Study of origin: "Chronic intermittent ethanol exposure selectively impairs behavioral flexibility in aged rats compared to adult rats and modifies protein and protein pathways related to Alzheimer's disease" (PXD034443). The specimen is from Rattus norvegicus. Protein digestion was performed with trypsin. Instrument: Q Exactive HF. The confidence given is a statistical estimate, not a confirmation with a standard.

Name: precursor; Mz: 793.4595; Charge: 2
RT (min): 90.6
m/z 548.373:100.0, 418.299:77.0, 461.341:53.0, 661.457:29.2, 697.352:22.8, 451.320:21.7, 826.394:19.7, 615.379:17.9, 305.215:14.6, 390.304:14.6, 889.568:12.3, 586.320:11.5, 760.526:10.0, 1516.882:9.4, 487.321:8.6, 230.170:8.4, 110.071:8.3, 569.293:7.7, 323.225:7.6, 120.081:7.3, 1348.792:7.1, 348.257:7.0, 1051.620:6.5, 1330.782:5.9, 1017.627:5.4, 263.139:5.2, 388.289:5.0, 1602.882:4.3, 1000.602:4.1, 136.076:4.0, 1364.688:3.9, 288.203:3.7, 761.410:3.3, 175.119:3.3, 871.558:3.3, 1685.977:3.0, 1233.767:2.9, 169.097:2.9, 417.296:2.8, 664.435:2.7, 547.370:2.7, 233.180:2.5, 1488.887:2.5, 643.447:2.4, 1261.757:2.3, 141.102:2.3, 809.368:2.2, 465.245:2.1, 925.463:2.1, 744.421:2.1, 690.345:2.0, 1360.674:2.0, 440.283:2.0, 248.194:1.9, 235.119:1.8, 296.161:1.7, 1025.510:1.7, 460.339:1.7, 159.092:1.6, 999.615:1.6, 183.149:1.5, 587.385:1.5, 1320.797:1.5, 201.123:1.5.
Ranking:
1. (tmtpro)-IC(triox)QEVLPK(tmtpro) 90%
Elemental formula: C57[13C]14H122N12[15N]4O21S
Theoretical neutral mass: 1584.9042 Da
Mass error: +0.1 ppm
Intensity explained: 59%
Source protein: Glioblastoma amplified sequence (Nipsnap2, Q5RK08)
Position in protein: 87-94
Organism: Rattus norvegicus
Precursor neutral mass: 1584.904 Da
Residues whose order the peaks leave open: none
Fragment assignments: 305.215 intact tag; 390.304 a1; 418.299 b1; 451.320 y1; 548.373 y2; 569.293 b2; 643.447 y3-18; 661.457 y3; 697.352 b3; 760.526 y4; 809.368 b4-17; 826.394 b4; 871.558 y5-18; 889.568 y5; 925.463 b5; 999.615 y6-18; 1000.602 y6-17; 1017.627 y6